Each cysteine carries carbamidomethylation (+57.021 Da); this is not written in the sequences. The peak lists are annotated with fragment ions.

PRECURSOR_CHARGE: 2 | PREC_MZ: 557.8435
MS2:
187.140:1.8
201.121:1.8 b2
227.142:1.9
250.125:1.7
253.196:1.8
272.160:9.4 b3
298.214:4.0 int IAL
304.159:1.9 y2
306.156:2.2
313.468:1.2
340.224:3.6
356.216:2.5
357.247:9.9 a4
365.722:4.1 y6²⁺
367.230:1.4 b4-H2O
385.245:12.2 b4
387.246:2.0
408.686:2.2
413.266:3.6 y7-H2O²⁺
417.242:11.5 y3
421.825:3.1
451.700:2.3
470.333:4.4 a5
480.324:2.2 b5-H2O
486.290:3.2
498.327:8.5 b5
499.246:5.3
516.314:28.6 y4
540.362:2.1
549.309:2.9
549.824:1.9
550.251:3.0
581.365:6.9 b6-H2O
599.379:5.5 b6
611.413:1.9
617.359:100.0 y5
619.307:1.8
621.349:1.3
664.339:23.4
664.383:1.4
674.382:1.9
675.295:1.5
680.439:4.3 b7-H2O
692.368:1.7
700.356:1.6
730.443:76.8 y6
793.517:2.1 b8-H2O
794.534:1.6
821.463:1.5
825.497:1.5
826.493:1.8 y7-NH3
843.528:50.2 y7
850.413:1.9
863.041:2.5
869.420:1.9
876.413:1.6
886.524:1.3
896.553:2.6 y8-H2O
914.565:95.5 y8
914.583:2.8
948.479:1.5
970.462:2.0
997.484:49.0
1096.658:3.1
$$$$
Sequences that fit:
1. SIALLTVLER [confident]
PTMs: none
Elemental formula: C50H91N13O15
Monoisotopic mass: 1113.6758 Da
Precursor error: -3.0 ppm
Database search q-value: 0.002
Protein match: Estradiol 17-beta-dehydrogenase 11 (Hsd17b11, Q9EQ06)
Taxon: Mus musculus
Precursor neutral mass: 1113.672 Da
Specificity: one end was not made by the enzyme

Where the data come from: Sample: Mus musculus. Experimental condition: material: kidney. The proteins were cleaved with trypsin. The instrument in this experiment was timsTOF Pro. Fragments with a clear isotope pattern were recalculated as singly charged ions.